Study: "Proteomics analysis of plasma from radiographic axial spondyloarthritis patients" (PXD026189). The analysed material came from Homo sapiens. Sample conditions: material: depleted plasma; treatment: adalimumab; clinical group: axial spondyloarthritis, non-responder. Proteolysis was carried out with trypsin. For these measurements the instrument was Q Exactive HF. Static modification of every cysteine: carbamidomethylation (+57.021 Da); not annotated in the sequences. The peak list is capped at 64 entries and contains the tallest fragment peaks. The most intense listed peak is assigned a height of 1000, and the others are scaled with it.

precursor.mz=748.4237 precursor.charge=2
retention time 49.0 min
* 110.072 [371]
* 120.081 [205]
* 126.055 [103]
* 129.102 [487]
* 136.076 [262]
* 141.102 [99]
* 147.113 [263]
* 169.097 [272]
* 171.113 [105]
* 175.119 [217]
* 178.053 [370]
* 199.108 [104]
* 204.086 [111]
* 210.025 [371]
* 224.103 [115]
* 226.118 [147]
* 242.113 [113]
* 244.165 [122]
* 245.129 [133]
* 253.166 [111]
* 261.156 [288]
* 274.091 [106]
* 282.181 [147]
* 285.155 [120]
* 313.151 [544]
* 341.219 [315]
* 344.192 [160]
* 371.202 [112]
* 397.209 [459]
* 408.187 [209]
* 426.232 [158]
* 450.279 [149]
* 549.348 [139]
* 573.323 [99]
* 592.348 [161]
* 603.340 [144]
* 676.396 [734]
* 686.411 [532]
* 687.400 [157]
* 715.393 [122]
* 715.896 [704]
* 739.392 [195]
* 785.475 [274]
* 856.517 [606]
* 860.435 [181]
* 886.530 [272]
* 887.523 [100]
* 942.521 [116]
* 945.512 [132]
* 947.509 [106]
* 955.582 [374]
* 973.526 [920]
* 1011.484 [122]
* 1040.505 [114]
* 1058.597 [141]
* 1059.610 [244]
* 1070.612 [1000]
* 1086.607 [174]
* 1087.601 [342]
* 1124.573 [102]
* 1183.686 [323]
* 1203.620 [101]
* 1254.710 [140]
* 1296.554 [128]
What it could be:
  GSPAIN[+0.9840]VAVHVFRK | 99%
Modifications: deamidation on N6 | Backbone bonds with an ion: 11 of 13 | From protein: Transthyretin (TTR, P02766) | Residues: 42-55 | Organism: Homo sapiens
Ions assigned:
* 110.07 = H immonium
* 120.08 = F immonium
* 129.10 = y1-H2O
* 147.11 = y1
* 224.10 = b3-H2O
* 242.11 = b3
* 282.18 = int PAI
* 285.16 = a4
* 313.15 = b4
* 397.21 = int PAIN[+0.9840]
* 426.23 = b5
* 450.28 = y3
* 549.35 = y4
* 592.35 = y10 2+
* 676.40 = y12 2+
* 686.41 = y5
* 785.48 = y6
* 856.52 = y7
* 947.51 = b10
* 955.58 = y8
* 1070.61 = y9
* 1183.69 = y10
* 1254.71 = y11